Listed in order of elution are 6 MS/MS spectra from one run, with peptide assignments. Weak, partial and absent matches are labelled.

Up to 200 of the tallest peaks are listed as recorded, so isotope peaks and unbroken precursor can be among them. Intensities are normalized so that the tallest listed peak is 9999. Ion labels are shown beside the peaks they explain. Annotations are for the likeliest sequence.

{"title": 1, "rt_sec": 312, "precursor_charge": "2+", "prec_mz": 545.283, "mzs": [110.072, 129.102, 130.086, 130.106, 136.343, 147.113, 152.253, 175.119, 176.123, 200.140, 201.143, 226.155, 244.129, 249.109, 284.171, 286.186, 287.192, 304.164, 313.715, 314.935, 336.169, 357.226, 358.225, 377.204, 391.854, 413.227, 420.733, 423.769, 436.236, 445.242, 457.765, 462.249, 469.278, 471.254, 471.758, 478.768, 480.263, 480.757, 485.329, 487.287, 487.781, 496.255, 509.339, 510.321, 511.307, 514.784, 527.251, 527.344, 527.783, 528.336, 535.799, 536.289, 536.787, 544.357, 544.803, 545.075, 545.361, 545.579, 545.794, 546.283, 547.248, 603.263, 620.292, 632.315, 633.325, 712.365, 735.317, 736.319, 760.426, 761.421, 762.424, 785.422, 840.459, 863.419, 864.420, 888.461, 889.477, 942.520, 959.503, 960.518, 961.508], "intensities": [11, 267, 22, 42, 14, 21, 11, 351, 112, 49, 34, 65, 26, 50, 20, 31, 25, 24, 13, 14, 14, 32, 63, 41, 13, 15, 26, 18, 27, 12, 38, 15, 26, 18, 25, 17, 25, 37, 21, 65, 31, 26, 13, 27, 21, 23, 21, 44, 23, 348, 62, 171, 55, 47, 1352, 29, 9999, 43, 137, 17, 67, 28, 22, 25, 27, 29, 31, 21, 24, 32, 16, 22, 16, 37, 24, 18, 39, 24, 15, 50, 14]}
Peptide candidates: unidentified
Precursor neutral mass: 1088.551 Da

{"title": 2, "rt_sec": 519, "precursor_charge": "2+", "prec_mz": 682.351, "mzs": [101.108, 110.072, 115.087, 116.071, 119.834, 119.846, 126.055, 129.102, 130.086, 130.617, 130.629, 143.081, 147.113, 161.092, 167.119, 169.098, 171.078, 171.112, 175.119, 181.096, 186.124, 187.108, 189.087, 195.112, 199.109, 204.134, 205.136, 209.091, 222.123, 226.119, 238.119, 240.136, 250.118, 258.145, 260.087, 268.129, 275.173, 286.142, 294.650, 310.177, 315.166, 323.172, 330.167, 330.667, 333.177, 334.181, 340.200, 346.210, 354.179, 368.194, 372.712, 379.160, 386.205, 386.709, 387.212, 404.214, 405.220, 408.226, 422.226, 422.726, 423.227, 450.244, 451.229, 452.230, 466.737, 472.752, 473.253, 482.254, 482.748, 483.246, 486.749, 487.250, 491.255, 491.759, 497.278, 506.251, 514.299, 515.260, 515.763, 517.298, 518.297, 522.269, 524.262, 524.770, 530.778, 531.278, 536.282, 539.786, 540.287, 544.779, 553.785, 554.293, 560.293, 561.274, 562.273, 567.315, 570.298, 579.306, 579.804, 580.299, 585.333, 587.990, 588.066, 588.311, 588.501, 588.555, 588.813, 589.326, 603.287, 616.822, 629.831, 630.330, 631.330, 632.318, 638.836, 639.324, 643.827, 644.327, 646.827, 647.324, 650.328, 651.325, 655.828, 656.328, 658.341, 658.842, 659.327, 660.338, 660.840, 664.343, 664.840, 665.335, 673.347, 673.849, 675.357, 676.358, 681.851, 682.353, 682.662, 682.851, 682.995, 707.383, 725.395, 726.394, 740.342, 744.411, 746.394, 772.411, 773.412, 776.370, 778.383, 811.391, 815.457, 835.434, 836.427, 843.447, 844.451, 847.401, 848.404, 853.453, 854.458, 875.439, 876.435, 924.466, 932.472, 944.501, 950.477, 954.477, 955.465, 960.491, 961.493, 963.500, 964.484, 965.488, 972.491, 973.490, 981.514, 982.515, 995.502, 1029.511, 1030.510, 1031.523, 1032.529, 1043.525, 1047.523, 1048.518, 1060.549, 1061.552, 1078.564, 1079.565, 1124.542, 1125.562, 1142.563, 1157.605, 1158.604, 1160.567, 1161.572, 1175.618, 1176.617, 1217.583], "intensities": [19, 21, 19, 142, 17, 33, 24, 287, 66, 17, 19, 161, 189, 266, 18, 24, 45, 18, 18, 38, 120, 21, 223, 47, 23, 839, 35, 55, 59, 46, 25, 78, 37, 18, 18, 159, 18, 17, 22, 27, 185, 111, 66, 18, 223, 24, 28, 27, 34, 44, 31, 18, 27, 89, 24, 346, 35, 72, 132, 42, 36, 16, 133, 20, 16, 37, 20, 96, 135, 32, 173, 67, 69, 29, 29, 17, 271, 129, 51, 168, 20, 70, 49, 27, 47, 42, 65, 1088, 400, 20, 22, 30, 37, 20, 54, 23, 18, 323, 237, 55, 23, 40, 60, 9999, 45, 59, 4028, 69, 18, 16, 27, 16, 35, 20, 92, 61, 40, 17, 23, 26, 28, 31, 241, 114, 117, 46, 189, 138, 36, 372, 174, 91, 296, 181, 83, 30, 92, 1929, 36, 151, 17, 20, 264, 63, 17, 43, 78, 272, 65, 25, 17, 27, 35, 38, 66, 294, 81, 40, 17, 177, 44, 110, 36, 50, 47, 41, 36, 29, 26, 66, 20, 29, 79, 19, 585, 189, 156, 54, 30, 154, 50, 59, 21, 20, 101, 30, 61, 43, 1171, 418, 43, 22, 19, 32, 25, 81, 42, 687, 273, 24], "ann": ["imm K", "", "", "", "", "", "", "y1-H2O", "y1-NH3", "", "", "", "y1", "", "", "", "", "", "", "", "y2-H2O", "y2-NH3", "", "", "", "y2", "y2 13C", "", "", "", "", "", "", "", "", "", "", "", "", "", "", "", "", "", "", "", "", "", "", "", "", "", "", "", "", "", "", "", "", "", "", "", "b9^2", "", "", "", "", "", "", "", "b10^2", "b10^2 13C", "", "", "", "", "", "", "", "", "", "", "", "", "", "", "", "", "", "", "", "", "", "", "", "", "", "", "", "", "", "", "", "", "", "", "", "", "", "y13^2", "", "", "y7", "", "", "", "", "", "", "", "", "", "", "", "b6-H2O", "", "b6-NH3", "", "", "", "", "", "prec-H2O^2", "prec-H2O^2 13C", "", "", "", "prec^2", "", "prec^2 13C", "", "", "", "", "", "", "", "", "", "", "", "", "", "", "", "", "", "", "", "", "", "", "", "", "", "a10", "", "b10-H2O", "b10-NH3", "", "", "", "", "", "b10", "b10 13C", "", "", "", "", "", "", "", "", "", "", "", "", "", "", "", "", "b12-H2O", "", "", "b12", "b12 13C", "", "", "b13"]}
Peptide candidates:
  MTSRLSGAPASTGK (likely, 65%)
Precursor neutral mass: 1362.687 Da

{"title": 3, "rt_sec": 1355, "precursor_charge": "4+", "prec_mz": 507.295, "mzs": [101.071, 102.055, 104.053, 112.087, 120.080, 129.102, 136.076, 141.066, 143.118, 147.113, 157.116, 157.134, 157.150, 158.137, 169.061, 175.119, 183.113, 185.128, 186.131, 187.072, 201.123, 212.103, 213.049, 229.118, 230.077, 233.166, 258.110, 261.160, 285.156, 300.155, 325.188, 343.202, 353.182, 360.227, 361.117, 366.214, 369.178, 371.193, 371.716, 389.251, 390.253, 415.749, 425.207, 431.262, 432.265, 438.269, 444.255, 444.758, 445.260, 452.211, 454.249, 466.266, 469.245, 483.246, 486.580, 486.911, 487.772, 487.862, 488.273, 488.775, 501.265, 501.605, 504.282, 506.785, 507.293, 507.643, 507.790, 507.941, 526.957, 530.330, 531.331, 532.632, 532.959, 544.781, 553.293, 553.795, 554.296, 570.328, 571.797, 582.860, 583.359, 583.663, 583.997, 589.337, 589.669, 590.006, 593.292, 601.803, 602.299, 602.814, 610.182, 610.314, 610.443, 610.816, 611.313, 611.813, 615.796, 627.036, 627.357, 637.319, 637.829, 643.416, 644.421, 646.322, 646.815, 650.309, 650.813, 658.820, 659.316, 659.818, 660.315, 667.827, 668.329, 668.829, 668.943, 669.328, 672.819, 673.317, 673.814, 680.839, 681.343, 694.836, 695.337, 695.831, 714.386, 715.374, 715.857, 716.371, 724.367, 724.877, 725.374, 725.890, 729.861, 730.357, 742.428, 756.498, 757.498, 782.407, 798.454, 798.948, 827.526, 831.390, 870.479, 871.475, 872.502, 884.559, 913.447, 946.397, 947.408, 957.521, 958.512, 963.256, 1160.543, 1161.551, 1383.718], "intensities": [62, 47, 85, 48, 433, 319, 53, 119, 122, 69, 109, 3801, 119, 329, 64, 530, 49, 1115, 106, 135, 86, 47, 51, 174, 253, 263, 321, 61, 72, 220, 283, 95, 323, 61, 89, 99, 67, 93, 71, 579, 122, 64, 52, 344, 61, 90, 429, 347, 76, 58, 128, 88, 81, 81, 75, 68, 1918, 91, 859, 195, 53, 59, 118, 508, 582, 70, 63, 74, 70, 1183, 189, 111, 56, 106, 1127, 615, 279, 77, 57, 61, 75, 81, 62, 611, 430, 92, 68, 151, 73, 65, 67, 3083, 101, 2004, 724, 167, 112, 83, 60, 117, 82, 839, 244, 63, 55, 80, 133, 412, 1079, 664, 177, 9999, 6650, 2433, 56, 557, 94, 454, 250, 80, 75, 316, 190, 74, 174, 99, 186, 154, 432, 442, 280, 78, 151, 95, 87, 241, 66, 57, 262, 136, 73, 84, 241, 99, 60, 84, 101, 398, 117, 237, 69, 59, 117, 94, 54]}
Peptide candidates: no peptide assigned
Precursor neutral mass: 2025.151 Da
Some peaks fit a peptide that may have been co-isolated: EGALIVANVK, charge 2, m/z 507.30; its peaks: y1 147.113, b2 187.072, b3 258.110, y3 360.227, b4 371.193, y4 431.262, y5 530.330, y6 643.416, y7 756.498, y9 884.559

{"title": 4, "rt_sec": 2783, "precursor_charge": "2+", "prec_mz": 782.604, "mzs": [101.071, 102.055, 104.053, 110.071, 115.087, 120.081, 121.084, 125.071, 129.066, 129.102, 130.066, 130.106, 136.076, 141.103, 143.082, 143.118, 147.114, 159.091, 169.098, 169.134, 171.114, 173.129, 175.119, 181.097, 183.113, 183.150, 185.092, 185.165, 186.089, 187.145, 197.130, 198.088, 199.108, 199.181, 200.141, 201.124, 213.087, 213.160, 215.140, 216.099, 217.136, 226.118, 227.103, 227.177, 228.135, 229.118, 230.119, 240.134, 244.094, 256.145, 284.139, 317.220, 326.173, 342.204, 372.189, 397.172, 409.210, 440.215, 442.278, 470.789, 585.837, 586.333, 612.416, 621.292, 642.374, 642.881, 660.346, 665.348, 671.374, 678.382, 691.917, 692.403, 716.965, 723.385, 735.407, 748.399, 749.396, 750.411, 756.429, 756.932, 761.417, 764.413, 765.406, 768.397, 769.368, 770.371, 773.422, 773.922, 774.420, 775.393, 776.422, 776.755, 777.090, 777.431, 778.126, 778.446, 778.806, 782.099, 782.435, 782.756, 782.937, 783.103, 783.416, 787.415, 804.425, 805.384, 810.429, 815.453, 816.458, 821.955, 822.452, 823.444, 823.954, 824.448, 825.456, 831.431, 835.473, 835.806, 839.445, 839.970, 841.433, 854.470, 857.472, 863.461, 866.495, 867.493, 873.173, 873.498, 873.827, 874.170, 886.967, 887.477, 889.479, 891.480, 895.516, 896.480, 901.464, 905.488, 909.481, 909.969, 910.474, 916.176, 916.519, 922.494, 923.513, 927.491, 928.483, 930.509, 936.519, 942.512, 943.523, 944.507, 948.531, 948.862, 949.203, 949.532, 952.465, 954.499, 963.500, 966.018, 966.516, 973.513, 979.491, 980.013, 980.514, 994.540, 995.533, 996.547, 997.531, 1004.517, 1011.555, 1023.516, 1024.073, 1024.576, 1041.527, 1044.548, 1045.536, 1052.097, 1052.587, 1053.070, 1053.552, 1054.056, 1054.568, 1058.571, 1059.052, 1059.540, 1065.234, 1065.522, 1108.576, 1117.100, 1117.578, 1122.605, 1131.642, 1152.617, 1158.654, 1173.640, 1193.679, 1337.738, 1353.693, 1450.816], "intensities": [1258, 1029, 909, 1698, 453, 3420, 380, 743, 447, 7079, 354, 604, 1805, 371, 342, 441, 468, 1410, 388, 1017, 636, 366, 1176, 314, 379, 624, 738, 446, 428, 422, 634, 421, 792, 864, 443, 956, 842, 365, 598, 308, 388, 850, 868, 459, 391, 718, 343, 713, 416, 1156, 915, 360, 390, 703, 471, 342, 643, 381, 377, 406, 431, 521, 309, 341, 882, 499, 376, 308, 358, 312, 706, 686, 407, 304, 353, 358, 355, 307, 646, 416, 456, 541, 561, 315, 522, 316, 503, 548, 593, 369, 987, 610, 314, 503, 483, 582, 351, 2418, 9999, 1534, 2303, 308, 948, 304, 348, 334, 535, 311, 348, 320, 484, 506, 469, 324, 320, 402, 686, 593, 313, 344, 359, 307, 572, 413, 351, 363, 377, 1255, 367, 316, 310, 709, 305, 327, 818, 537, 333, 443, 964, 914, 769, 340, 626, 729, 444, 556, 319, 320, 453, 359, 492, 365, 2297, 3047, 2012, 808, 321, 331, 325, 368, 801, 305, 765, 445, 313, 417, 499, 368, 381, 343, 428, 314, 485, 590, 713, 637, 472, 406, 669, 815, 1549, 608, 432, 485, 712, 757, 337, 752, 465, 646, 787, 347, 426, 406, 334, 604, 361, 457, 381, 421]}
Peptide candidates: unknown
Precursor neutral mass: 1563.193 Da

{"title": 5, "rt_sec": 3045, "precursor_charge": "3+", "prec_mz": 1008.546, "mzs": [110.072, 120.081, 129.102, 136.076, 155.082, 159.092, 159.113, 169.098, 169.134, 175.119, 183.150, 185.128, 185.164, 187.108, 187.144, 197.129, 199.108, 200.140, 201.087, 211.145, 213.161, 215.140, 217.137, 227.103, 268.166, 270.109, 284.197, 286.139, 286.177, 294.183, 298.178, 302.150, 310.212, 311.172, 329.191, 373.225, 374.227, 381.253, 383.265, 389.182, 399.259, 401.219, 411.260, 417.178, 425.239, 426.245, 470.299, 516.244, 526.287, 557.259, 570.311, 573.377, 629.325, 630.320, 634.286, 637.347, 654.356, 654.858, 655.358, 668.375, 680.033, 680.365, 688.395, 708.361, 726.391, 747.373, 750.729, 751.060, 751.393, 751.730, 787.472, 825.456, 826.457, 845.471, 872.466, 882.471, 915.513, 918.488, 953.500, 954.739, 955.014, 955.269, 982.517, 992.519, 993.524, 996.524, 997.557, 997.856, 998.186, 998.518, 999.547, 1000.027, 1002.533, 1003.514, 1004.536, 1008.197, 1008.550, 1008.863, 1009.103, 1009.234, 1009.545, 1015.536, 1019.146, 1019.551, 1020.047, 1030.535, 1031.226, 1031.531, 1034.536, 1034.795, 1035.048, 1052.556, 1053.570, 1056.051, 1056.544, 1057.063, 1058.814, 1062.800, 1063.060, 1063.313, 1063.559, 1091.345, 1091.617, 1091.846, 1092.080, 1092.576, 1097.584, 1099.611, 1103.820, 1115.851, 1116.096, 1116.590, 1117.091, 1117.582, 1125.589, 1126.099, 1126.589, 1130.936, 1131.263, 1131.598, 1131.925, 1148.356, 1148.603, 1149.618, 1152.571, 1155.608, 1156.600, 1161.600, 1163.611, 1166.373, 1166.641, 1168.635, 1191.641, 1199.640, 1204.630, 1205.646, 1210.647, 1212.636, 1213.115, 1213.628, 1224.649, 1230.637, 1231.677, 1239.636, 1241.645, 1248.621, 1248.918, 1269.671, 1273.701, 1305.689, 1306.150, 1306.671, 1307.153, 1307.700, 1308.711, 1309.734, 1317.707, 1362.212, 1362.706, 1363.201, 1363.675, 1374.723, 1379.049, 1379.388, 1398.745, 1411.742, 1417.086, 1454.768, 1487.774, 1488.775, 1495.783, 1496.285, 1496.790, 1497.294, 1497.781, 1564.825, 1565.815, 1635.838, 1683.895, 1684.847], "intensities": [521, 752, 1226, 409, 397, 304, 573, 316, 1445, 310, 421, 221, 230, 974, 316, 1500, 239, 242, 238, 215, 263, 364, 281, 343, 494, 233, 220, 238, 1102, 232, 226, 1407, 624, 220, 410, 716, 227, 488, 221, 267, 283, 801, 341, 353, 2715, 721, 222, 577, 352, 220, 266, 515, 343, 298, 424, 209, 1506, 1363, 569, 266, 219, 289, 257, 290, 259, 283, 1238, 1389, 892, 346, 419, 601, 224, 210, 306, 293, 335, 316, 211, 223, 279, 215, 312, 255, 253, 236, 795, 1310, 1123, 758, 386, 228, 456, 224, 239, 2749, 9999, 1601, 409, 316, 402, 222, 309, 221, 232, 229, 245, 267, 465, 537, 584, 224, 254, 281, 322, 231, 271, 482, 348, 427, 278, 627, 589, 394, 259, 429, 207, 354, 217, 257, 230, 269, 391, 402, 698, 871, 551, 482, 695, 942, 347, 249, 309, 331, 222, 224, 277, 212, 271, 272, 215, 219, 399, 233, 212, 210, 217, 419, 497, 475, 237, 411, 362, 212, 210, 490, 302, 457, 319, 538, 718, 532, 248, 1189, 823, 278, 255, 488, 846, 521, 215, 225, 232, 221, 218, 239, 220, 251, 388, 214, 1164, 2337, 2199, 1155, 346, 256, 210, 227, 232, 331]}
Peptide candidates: unassigned
Precursor neutral mass: 3022.616 Da
Some peaks fit a peptide that may have been co-isolated: ITPVLDPGFVPAVLWNQAFEAKAAADPASHQVDIALTR, charge 4, m/z 1008.04; its peaks: y1 175.119, b2 215.140, b4 411.260, y6 688.395, y7 787.472, y11 1210.647, y12 1307.700, y16 1635.838

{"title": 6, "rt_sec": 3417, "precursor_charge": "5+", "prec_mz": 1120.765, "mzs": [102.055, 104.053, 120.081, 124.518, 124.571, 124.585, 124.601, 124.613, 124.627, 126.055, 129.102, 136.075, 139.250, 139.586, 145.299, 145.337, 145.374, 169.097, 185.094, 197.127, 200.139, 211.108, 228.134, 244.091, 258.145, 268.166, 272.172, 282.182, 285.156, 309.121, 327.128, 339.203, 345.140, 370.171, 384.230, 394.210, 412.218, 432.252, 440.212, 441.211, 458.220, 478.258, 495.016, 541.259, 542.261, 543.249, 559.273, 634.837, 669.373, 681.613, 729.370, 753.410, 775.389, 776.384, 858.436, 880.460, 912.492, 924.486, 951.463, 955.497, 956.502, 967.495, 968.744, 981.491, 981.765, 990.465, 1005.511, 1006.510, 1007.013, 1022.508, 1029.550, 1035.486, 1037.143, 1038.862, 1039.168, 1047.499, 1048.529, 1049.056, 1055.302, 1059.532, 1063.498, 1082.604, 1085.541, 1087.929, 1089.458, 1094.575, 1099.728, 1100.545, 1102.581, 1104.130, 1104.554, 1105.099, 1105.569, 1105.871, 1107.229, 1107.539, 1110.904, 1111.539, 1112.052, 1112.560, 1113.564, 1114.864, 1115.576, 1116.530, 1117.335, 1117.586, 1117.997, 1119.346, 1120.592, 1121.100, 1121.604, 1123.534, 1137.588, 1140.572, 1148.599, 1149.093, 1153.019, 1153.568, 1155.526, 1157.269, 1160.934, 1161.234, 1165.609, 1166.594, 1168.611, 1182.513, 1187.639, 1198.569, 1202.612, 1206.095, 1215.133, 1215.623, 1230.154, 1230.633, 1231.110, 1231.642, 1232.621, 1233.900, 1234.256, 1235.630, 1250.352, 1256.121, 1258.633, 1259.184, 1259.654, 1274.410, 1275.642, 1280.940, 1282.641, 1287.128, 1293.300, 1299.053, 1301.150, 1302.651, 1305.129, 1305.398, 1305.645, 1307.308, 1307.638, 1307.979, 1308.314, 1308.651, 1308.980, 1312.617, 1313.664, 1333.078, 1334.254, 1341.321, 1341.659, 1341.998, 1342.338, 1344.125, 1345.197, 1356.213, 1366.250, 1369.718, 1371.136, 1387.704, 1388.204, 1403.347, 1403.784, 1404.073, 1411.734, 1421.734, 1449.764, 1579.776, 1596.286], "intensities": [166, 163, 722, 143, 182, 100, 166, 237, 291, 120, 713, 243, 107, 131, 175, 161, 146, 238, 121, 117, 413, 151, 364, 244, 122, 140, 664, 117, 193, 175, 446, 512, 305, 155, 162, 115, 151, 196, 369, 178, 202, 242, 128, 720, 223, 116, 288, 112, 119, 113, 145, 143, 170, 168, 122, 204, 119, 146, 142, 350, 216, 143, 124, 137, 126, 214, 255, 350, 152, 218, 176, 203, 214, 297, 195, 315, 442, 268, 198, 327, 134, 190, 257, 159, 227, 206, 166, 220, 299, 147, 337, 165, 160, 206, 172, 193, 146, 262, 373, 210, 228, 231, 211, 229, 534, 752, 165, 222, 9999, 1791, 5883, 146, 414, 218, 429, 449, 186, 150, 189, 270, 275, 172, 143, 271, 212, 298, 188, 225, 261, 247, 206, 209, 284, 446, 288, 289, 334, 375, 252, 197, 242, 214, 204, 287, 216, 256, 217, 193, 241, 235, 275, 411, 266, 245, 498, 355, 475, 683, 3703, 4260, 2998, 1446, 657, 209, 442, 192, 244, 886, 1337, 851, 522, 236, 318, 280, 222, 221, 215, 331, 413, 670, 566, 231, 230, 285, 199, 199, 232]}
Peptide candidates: unknown
Precursor neutral mass: 5598.789 Da

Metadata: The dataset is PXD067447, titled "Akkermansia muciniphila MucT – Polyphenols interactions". The sample derives from Akkermansia muciniphila ATCC BAA-835. Sample conditions: strain: MucT (ATCC BAA-835); material: cells; medium: basal medium; treatment: vehicle control; time: 21 h. Digestion enzyme: trypsin. Fragmentation by HCD; spectra measured on Orbitrap Exploris 480.